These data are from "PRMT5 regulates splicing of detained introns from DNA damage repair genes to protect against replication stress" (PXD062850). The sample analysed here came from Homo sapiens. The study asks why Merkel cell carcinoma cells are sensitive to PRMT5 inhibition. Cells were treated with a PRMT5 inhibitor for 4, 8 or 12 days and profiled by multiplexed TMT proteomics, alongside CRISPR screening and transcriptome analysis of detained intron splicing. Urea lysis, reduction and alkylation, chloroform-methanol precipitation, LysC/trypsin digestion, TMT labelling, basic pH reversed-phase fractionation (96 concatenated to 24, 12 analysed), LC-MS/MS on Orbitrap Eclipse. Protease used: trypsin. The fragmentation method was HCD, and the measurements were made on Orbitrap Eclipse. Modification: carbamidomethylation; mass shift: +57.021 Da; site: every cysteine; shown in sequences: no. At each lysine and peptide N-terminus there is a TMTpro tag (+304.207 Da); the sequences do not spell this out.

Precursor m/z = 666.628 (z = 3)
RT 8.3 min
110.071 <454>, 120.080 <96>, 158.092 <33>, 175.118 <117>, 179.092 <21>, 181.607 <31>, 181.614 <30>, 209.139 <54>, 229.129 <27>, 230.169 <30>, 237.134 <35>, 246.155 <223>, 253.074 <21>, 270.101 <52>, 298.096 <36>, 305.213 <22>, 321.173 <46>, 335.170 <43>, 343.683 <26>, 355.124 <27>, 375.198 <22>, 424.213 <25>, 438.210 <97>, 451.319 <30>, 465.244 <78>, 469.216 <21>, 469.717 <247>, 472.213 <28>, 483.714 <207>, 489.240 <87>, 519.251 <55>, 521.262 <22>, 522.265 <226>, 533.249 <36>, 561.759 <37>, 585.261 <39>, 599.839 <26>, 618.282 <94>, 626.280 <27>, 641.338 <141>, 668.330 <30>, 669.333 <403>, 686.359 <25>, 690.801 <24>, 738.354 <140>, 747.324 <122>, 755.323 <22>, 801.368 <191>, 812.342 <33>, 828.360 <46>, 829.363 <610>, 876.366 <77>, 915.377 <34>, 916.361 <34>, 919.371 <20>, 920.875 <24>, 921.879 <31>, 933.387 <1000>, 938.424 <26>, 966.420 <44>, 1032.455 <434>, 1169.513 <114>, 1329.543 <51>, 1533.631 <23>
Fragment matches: 175.118 y1 | 246.155 y2 | 375.198 y3 | 489.240 y4 | 618.282 y5 | 747.324 y6 | 876.366 y7 | 933.387 y8 | 1032.455 y9 | 1169.513 y10 | 585.261 y10^2 | 1329.543 y11 | 1533.631 y13 | 465.244 b1 | 522.265 b2 | 669.333 b3 | 829.363 b4 | 966.420 b5 | 483.714 b5^2 | 533.249 b6^2 | 561.759 b7^2 | 626.280 b8^2 | 690.801 b9^2 | 755.323 b10^2 | 812.342 b11^2 | 158.092 y1-NH3 | 229.129 y2-NH3 | 472.213 y4-NH3 | 915.377 y8-H2O | 916.361 y8-NH3 | 641.338 a3 | 801.368 a4 | 938.424 a5 | 209.139 int(HV-CO) | 237.134 int(HV) | 270.101 int(CH-CO) | 298.096 int(CH) | 110.071 Imm-H | 120.080 Imm-F | 305.213 intact tag
Peptide call: CGFCHVGEEENEAR [almost certain, 99%]
Modified residues: only the fixed ones; Theoretical neutral mass: 1996.8692 Da; Share of listed intensity explained: 83%; Backbone bonds with an ion: 13 of 13; From protein: PHD finger protein 6 (PHF6, Q8IWS0); Position in protein: 212-225; Organism: Homo sapiens; Precursor neutral mass: 1996.862 Da